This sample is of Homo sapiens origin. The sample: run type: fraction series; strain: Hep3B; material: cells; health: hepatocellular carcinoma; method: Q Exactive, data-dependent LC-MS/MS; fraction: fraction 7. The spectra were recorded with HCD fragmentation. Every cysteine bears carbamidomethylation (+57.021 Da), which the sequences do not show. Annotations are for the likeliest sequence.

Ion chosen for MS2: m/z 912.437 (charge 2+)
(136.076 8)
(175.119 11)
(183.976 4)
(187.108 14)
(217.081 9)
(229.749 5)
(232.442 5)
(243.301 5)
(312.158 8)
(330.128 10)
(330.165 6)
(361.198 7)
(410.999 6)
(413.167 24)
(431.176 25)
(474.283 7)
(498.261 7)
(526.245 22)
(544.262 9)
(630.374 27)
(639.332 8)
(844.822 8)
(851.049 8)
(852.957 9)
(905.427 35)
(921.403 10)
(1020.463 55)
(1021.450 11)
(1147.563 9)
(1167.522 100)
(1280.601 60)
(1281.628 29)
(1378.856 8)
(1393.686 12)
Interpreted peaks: y1 +R (175.119) | y2 +W (361.198) | y3 +L (474.283) | y5 +GV (630.374) | y7 +CD (905.427) | y8 +D (1020.463) | y9 +F (1167.522) | y10 +L (1280.601) | y11 +L (1393.686) | b3 +DVD (330.128) | b4 +T (431.176) | b5 +L (544.262) | b4-H2O (413.167) | b5-H2O (526.245) | b6-H2O (639.332) | a2 (187.108) | int(DT) (217.081) | int(DTL) (330.165)
Peptide call: DVDTLLFDCDGVLWR
Reliability: 99%
Runners-up: none
Monoisotopic mass: 1822.8560 Da | Backbone bonds with an ion: 10 of 14 | Species: Homo sapiens | Stretches of unproven order: D1-D3, C9-D10, G11-V12